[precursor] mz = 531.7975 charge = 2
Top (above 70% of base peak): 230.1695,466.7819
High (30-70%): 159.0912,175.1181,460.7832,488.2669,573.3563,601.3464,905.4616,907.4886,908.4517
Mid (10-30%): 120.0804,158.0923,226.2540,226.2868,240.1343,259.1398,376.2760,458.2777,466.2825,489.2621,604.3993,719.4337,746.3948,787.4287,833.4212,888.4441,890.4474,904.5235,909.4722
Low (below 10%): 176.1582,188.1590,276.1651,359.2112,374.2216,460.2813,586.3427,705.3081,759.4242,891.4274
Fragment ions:
175.1181  y1
276.1651  y2
746.3948  y6
374.2216  b2
488.2669  b3
601.3464  b4
787.4287  b5
158.0923  y1-17
259.1398  y2-17
573.3563  a4
159.0912  imm. W
230.1695  intact tag
Assignment: [+229.1629]-SGNLWTR [0.98]
Formula: C44[13C]4H76N13[15N]O13
Mass error: -1.5 ppm
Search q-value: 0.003
Species: Homo sapiens
Neutral mass: 1061.580 Da

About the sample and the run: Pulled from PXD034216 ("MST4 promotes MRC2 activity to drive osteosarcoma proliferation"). The biological material was derived from Homo sapiens. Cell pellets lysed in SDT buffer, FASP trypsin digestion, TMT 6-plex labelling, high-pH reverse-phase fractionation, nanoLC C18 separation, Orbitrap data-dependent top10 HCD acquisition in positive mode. Experimental condition: strain: SaOS-2; material: osteosarcoma cells; tmt mix: MST4 overexpression and empty vector control, three replicates each. Protease for the digest: trypsin. Acquired on Orbitrap Fusion with HCD.